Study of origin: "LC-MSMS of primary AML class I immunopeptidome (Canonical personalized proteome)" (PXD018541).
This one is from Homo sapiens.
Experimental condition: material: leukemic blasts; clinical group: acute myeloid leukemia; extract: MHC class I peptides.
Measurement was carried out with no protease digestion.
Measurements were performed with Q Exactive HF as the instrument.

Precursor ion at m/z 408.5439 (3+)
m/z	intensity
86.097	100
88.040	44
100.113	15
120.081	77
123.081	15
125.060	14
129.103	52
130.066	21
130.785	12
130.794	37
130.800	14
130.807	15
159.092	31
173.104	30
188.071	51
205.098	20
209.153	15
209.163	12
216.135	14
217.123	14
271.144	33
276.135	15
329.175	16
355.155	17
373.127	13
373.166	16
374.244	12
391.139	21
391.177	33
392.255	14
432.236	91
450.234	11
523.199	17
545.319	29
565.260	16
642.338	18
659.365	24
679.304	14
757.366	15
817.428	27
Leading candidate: KSSFDNIRAW
Certainty: 99%
Mass error: +0.3 ppm | Bond coverage: 7 of 9 | Protein: Ras-related protein Rab-37 (RAB37, Q96AX2) | Observed mass: 1222.610 Da | Order not fixed by the main ion series: K1-S2, S3-F4
Marked peaks: 205.098 = y1; 276.135 = y2; 432.236 = y3; 545.319 = y4; 659.365 = y5; 216.135 = b2; 450.234 = b4; 565.260 = b5; 679.304 = b6; 642.338 = y5-NH3; 757.366 = y6-NH3; 86.097 = imm(L/I); 88.040 = imm(D); 120.081 = imm(F); 159.092 = imm(W)